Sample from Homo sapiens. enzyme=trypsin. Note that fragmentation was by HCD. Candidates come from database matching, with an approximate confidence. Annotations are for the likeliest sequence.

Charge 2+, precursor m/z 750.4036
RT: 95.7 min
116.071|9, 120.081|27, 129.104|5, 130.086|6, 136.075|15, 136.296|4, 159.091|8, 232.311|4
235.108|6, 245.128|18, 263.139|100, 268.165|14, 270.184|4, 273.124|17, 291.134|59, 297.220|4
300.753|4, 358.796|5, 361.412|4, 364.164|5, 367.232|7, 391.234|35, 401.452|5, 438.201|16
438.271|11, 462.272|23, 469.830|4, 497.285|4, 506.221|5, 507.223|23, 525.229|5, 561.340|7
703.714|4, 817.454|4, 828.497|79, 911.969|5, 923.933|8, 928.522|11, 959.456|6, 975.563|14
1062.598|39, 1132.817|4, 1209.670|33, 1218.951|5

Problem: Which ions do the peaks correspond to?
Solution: {"a1": 116.071, "imm F": 120.081, "y1-NH3": 130.086, "int(FS)": 235.108, "int(FP)": 245.128, "a2": 263.139, "int(PAV)": 268.165, "b2-H2O": 273.124, "b2": 291.134, "int(PAVV)": 367.232, "y3": 391.234, "b3": 438.201, "int(PAVVA)": 438.271, "y4": 462.272, "b4-H2O": 507.223, "b4": 525.229, "y5": 561.340, "y8": 828.497, "y9": 975.563, "y10": 1062.598, "y11": 1209.670}

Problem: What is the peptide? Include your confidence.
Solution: [Acetyl]-TFFSFPAVVAPFK, probability 0.99